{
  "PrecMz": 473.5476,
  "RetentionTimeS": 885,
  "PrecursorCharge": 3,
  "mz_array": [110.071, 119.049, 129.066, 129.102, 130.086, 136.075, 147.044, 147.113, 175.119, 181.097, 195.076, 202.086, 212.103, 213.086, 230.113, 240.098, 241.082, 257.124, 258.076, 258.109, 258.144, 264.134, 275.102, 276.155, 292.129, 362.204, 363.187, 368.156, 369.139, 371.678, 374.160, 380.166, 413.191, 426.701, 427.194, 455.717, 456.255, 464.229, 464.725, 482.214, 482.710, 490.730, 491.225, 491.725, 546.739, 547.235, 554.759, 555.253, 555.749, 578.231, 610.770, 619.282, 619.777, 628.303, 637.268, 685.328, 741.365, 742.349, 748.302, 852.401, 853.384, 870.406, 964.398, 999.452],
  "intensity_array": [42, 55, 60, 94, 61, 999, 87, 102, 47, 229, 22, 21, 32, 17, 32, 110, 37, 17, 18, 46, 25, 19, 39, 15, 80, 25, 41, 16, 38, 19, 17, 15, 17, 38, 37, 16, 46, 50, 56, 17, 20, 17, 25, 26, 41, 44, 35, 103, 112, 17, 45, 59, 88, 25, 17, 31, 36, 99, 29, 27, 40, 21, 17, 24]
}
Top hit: YQQEQGGHQSQ[Deamidated]K - 95%
Mods: deamidation on Q11
Formula: C58H87N19O23
Monoisotopic mass: 1417.6222 Da
Explained intensity: 67%
Cleavages seen: 9 of 11
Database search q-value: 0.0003
From protein: Glycinin G1 (GY1, P04776)
Position in protein: 195-206
Precursor neutral mass: 1417.621 Da
Residues whose order the peaks leave open: Y1-Q2, H8-Q9
Matched peaks:
y1+	147.113
y2+	276.155
y3+	363.187
y5+	628.303
y6+	685.328
y7+	742.349
y7++	371.678
y8+	870.406
y9+	999.452
b2+	292.129
y1-H2O+	129.102
y1-NH3+	130.086
y2-H2O+	258.144
y8-H2O+	852.401
y8-NH3+	853.384
y8-H2O++	426.701
y8-NH3++	427.194
y9-H2O++	491.225
y10-H2O++	555.253
y10-NH3++	555.749
y11-H2O++	619.282
y11-NH3++	619.777
b2-NH3+	275.102
a2+	264.134
int. QE-CO	230.113
int. QE-H2O	240.098
int. QQ	257.124
int. QE	258.109
int. QGGH	380.166
H immonium	110.071
Y immonium	136.075
y9-H2O++ M+1	491.725

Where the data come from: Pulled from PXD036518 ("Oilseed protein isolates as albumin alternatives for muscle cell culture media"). Sample details: organism: Glycine max; material: soybean protein isolate; extract: alkaline extraction, acid precipitation, soluble at pH 7.2, ultrafiltration 3 kDa. The proteins underwent trypsin digestion. Instrument and fragmentation method: Orbitrap Exploris 480, HCD.